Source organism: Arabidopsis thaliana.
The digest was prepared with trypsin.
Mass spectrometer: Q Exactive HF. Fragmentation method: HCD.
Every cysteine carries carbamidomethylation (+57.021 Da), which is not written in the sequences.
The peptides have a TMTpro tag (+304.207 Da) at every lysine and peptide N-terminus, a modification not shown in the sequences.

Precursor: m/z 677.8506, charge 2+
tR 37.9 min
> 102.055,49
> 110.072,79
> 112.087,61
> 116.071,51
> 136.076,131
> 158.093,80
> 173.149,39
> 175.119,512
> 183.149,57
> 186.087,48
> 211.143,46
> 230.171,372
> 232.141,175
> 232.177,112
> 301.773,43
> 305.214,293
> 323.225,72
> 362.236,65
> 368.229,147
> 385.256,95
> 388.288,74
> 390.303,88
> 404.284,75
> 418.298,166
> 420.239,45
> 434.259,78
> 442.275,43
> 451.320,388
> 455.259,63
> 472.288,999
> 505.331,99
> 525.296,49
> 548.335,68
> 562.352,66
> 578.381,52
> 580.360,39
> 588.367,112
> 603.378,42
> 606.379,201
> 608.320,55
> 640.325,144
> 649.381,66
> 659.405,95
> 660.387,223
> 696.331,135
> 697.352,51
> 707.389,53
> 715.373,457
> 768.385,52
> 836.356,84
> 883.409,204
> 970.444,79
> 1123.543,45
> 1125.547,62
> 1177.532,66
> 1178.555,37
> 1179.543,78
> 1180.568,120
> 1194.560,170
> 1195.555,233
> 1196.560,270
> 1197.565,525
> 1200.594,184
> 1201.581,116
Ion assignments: 175.119: y1 +R | 385.256: y3 +PI | 472.288: y4 +S | 715.373: y7 +GAD | 362.236: b1 +G | 525.296: b2 +Y | 640.325: b3 +D | 697.352: b4 +G | 768.385: b5 +A | 883.409: b6 +D | 970.444: b7 +S | 158.093: y1-NH3 | 368.229: y3-NH3 | 455.259: y4-NH3 | 112.087: imm. R-NH3 | 136.076: imm. Y | 305.214: cleaved tag
Possible sequences:
1. GYDGADSPIR	tentative
2. GYDGADSPLR	tentative
The I/L forms fit the peaks equally well.
Measured neutral mass: 1353.687 Da